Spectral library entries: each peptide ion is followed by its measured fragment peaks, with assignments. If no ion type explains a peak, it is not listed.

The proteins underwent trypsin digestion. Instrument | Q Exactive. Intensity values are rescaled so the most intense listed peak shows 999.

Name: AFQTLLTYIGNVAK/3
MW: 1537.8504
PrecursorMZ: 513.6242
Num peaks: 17
101.071 85 imm. Q
120.081 999 imm. F
129.103 670 y1-H2O
130.087 75 y1-NH3
136.076 971 imm. Y
147.112 136 y1
191.117 351 a2
218.150 239 y2
219.113 97 b2
271.140 118 internal-GNV
285.156 99 internal-IGN
430.209 262 b4-H2O
448.220 119 b4
488.282 767 y5
601.368 489 y6
764.419 218 y7
865.475 225 y8
Match confidence: secure

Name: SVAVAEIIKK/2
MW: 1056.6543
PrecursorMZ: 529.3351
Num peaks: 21
129.102 219 y1-H2O
130.087 37 y1-NH3
143.118 143 internal-VA-CO
147.113 74 y1
159.113 999 a2
171.114 88 internal-VA
187.108 437 b2
242.186 59 internal-IK
258.145 251 b3
275.208 113 y2
314.172 101 internal-AEI
371.193 114 internal-AVAE
388.290 77 y3
413.240 49 internal-VAEI
436.288 63 y8 2+
456.285 40 b9 2+
501.375 58 y4
630.417 63 y5
701.454 342 y6
800.523 184 y7
871.561 483 y8
Match confidence: secure

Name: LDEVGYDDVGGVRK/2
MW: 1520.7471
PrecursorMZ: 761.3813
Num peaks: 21
102.056 37 imm. E
129.102 129 y1-H2O
136.076 108 imm. Y
201.123 371 a2
229.118 446 b2
245.077 132 internal-DE
344.145 57 internal-DEV
358.161 547 b3
516.323 171 y5
533.271 63 y10 2+
582.803 52 y11 2+
615.396 248 y6
638.820 54 y12-NH3 2+
647.319 103 y12 2+
730.417 245 y7
845.448 242 y8
1008.505 225 y9
1048.518 39 y10-NH3
1065.530 999 y10
1164.593 210 y11
1293.632 51 y12
Match confidence: secure